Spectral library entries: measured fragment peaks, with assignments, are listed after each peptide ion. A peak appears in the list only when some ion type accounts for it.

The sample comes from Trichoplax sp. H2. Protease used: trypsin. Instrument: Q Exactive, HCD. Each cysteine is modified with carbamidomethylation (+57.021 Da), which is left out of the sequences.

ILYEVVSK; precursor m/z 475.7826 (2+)
72.081 155 imm(V)
84.045 52 imm(E-H2O)
84.081 134 imm(K-NH3)
86.097 999 imm(L/I)
102.055 31 imm(E)
129.102 152 y1-H2O
130.086 32 y1-NH3
136.075 87 imm(Y)
147.113 77 y1
187.108 10 internal VS
199.180 205 a2
227.175 63 b2
234.144 54 y2
293.113 34 internal YE
333.211 17 y3
392.182 51 internal YEV
432.284 23 y4
724.386 58 y6
Chance of being right: 99%

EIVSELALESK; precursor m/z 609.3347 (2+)
84.045 339 imm(E-H2O)
84.081 251 imm(K-NH3)
86.097 999 imm(L/I)
102.055 96 a1
129.102 645 y1-H2O
130.086 132 y1-NH3
147.113 239 y1
215.139 319 a2
225.122 63 b2-H2O
234.145 71 y2
243.133 113 b2
363.188 25 y3
547.307 21 y5
660.390 65 y6
789.428 20 y7
876.459 108 y8
975.528 72 y9
Chance of being right: 99%

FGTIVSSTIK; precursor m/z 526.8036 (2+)
74.061 86 imm(T)
84.081 137 imm(K-NH3)
86.097 999 imm(L/I)
120.081 681 imm(F)
129.102 175 y1-H2O
130.086 60 y1-NH3
147.112 101 y1
159.076 25 internal GT
159.113 17 internal VS-CO
177.102 37 a2
187.107 13 internal VS
187.143 100 internal TI-CO
197.128 63 internal TI-H2O
205.096 99 b2
215.138 59 internal TI
260.196 42 y2
288.133 18 b3-H2O
306.145 44 b3
401.215 14 b4-H2O
415.752 13 y8-H2O++
444.264 24 y9-H2O++
535.307 86 y5
634.377 194 y6
747.456 55 y7
905.518 22 y9
Chance of being right: 99%

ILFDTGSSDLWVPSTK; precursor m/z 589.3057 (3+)
129.102 169 y1-H2O
130.086 61 y1-NH3
147.113 108 y1
159.092 527 y3-H2O++
189.088 27 internal ST
199.180 295 a2
227.174 196 b2
229.117 32 internal DL
230.151 36 y2-H2O
248.160 66 y2
268.129 35 internal PST-H2O
286.137 35 internal PST
317.182 40 y3-H2O
335.190 110 y3
414.233 50 y4-H2O
432.245 999 y4
531.315 303 y5
717.389 215 y6
936.427 38 b9
Chance of being right: 99%